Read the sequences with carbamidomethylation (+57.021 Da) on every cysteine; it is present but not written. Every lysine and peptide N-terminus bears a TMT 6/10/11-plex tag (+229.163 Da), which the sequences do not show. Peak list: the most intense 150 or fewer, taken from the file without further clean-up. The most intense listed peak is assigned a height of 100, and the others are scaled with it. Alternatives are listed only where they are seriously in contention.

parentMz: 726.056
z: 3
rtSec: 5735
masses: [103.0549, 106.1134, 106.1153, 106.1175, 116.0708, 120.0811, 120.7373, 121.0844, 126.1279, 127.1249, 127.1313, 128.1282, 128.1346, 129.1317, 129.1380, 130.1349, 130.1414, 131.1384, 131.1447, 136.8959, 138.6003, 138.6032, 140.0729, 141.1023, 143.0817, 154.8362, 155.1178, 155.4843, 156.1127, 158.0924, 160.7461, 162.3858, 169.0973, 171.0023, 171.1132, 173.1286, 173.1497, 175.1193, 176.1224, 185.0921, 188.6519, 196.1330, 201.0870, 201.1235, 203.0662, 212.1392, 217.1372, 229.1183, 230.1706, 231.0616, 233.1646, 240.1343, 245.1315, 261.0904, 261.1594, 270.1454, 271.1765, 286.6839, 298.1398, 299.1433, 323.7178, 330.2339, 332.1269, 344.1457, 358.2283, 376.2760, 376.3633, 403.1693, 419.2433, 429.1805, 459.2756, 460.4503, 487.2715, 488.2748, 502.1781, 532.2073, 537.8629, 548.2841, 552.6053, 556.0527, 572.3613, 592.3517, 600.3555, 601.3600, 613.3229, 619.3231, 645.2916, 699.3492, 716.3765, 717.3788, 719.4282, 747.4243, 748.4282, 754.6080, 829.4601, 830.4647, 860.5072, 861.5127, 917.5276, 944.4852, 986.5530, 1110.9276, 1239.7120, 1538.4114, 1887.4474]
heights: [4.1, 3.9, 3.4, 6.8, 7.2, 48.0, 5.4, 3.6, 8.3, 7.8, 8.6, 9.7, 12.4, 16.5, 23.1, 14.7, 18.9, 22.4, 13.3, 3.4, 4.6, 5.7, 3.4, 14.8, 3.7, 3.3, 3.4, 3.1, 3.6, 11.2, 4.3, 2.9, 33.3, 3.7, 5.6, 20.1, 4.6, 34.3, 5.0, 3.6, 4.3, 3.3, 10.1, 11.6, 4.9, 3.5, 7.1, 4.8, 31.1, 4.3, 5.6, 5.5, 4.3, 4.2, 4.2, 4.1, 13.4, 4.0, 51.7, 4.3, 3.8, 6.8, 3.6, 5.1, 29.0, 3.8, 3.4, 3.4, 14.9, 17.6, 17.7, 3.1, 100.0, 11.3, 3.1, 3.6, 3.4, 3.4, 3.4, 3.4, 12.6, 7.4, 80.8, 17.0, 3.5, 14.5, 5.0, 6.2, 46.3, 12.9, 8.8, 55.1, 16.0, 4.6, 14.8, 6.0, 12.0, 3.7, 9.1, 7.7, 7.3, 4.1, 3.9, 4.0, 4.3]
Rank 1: QEIFLGSLDDIPAEMLR (0.99)
Formula: C94[13C]4H159N22[15N]O30S
Monoisotopic mass: 2175.1448 Da
Matched intensity: 85%
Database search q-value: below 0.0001
Organism: Drosophila melanogaster
Precursor neutral mass: 2175.146 Da
Order not shown by the fragments: S7-D9, M15-L16
Assigned peaks: y1 at 175.12; y3 at 419.24; y4 at 548.28; y5 at 619.32; y6 at 716.38; y7 at 829.46; y8 at 944.49; b1 at 358.23; b2 at 487.27; b3 at 600.36; b4 at 747.42; b5 at 860.51; b6 at 917.53; y1-NH3 at 158.09; y2-NH3 at 271.18; y6-NH3 at 699.35; b7-H2O at 986.55; a1 at 330.23; a2 at 459.28; a3 at 572.36; a4 at 719.43; PA-CO internal at 141.10; PA internal at 169.10; LG internal at 171.11; SL-CO internal at 173.13; AE internal at 201.09; SL internal at 201.12; DD-CO internal at 203.07; ML-CO internal at 217.14; LD internal at 229.12; DD internal at 231.06; IF-CO internal at 233.16; ML internal at 245.13; EM internal at 261.09; IF internal at 261.16; PAE internal at 298.14; AEM internal at 332.13; LDD internal at 344.15; PAEM internal at 429.18; imm. F at 120.08; whole tag at 230.17; reporter at 126.13; reporter at 127.12; reporter at 127.13; reporter at 128.13; reporter at 128.13; reporter at 129.13; reporter at 129.14; reporter at 130.13; reporter at 130.14; reporter at 131.14; reporter at 131.14; imm. F 13C at 121.08; y1 13C at 176.12; PAE internal 13C at 299.14; b2 13C at 488.27; b3 13C at 601.36; y6 13C at 717.38; b4 13C at 748.43; y7 13C at 830.46; b5 13C at 861.51

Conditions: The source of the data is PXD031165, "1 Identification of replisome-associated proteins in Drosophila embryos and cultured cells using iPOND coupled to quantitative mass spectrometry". The biological material was derived from Drosophila melanogaster. Experimental condition: material: whole embryos; time: 3-5 h after egg laying (post-MZT); extract: iPOND streptavidin pull-down of EdU-labelled nascent chromatin; multiplexed conditions: EdU pulse and thymidine chase replicates. For digestion, trypsin was used. Method used for fragmentation: HCD.